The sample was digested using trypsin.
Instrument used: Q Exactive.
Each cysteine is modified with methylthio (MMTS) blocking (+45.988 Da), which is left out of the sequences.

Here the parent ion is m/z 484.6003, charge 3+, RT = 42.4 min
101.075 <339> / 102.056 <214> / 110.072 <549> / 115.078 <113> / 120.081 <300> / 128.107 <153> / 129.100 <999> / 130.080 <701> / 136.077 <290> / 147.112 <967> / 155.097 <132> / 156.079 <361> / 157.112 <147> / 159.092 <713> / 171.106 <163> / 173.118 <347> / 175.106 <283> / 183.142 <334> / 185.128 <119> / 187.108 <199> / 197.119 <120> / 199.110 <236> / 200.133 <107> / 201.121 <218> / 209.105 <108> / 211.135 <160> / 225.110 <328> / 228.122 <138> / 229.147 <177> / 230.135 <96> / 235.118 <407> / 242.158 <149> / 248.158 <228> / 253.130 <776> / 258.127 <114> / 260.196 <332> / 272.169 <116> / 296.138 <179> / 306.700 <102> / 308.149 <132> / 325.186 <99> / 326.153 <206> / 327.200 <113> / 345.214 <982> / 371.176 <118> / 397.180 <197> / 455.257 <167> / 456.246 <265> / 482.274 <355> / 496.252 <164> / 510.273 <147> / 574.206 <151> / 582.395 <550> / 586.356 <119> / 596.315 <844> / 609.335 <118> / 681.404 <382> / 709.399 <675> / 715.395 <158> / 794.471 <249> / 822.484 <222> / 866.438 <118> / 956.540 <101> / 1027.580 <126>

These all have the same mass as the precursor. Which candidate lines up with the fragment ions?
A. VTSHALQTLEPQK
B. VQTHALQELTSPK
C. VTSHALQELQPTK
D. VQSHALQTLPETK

C. For the b and y ions, the match counts are 7 for A, 1 for B, 11 for C and 2 for D.

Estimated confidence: 0.99
Matched peaks: 102.06 immonium E | 110.07 immonium H | 147.11 y1 | 201.12 b2 | 248.16 y2 | 327.20 y3-H2O | 345.21 y3 | 397.18 int(TSHA) | 455.26 y4-H2O | 456.25 y4-NH3 | 496.25 b5 | 586.36 y5 | 609.34 b6 | 715.40 y6 | 866.44 b8 | 956.54 y8 | 1027.58 y9